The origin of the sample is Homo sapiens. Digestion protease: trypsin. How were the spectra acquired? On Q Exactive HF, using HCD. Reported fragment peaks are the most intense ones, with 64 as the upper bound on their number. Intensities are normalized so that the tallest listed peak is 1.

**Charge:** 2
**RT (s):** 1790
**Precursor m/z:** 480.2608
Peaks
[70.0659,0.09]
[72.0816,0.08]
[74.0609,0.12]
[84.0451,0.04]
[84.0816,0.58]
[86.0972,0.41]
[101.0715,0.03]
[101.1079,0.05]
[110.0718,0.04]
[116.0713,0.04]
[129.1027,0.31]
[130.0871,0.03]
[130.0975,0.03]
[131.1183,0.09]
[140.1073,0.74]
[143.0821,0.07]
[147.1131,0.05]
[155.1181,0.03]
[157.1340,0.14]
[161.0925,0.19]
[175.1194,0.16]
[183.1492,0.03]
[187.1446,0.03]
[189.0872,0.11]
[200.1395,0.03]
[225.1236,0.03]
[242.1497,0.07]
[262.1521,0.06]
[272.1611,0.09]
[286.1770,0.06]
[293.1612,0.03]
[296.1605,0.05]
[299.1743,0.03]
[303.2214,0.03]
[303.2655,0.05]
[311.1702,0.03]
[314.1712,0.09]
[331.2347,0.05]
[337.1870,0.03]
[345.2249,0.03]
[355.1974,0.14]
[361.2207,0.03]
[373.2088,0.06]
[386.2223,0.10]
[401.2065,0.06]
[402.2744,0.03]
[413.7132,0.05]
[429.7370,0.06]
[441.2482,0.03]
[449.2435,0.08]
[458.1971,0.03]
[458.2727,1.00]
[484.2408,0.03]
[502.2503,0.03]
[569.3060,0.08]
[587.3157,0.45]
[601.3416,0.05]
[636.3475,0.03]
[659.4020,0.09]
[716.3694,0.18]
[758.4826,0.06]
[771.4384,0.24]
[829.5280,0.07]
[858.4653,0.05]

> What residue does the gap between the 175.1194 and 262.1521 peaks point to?
gap=87.0327; residue=serine (S); residue mass=87.0320

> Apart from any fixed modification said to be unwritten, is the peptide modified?
Yes, the peptide has propionylation on K3.

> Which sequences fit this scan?
TSK(+56.03)EPVSR
Certainty: strong
Not ruled out: none in contention

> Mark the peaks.
458.2727 y4 | 587.3157 y5 | 771.4384 y6 | 161.0925 a2 | 175.1194 y1 | 355.1974 b3-H2O | 74.0609 a1 | 189.0872 b2 | 386.2223 y6²⁺ | 70.0659 immonium P | 314.1712 int. K(+56.03)E | 272.1611 int. SK(+56.03) | 72.0816 immonium V | 569.3060 y5-H2O | 373.2088 b3 | 401.2065 int. SK(+56.03)E | 262.1521 y2 | 429.7370 y7²⁺ | 286.1770 int. K(+56.03)E-CO | 858.4653 y7 | 296.1605 int. K(+56.03)E-H2O | 84.0451 immonium E-H2O | 441.2482 y4-NH3 | 502.2503 b4 | 361.2207 y3 | 484.2408 b4-H2O

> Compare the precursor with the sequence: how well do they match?
The m/z should be 480.2615 in theory, so the error is -1.4 ppm.

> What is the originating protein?
AP-2 complex subunit alpha-1 (AP2A1, O95782), residues 960 to 967.

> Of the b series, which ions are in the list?
b2, b3 and b4.